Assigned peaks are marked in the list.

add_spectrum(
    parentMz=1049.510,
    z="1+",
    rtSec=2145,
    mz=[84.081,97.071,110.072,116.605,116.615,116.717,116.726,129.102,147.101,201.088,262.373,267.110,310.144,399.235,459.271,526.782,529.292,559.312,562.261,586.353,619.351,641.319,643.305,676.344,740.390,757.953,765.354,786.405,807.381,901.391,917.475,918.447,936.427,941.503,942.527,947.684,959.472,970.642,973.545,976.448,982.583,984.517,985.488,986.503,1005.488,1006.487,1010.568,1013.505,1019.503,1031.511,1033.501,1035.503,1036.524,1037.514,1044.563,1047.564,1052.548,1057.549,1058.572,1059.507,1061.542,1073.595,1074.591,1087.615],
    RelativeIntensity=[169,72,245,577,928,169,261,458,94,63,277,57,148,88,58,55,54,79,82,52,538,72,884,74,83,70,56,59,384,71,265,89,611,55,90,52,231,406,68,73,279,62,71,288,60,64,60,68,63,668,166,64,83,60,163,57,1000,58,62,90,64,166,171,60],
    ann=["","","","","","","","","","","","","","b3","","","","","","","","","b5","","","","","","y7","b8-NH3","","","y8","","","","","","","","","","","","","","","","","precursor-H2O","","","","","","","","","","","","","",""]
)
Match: LEREDTSSL - 0.95
Mods: none
Share of listed intensity explained: 22%
Bond coverage: 4 of 8
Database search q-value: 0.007
Protein match: Bromo adjacent homology domain-containing 1 protein (BAHD1, Q8TBE0)
Position in protein: 132-140
Species: Homo sapiens

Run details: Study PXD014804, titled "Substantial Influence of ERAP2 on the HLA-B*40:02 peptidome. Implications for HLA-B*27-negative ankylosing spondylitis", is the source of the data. Sample: Homo sapiens. The sample: strain: HMy2.C1R transfected with HLA-B*40:02; material: B lymphoblastoid cells; extract: HLA class I-bound peptides (W6/32 immunoaffinity, acid elution). Protease digestion: not performed. Recorded with HCD fragmentation (instrument: Q Exactive).